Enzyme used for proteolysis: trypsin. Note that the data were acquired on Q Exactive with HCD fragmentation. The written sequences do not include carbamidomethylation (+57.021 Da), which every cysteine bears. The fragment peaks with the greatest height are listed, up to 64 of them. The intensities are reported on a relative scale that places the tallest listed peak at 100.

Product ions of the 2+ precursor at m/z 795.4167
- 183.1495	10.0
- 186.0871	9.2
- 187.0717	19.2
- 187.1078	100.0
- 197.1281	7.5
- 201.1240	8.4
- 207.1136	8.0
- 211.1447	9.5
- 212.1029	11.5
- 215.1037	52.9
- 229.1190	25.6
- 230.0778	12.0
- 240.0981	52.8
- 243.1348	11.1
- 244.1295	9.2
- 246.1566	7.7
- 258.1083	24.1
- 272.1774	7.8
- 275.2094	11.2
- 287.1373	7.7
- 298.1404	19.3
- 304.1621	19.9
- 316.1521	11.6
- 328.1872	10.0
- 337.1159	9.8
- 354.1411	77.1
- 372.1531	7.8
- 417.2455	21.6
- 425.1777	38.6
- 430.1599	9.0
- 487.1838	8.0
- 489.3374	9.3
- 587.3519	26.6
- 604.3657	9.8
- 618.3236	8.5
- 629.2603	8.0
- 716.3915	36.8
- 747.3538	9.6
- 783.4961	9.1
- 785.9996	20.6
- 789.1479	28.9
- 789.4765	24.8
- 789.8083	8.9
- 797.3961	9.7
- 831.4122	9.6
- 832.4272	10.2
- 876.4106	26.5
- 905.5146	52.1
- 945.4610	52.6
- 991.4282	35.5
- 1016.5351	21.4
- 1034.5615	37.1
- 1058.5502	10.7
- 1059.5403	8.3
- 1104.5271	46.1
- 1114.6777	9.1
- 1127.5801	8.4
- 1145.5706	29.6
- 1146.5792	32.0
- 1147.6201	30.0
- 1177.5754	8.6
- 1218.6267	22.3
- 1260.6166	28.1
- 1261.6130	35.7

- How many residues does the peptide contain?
  It contains 14 residues.

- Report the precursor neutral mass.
  1588.819 Da = 2 × (m/z − 1.00728).

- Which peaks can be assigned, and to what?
  240.0981  b2-H2O
258.1083  b2
275.2094  y2
354.1411  b3-H2O
372.1531  b3
425.1777  b4-H2O
489.3374  y4
604.3657  y5
905.5146  y8
1016.5351  y9-H2O
1034.5615  y9
1147.6201  y10

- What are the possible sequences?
  EQNALEGMLDTLKK
Conf.: high, 99%
Other contenders: -

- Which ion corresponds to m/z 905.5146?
  Ion: y8. m/z: 905.5146. Corresponds to the last 8 residues (GMLDTLKK), charge 1+.

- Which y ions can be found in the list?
  y2, y4, y5, y8, y9 and y10.

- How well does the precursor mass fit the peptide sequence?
  The calculated m/z comes out at 795.4138, for an error of +3.6 ppm.

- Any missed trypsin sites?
  It contains 1, located after K13.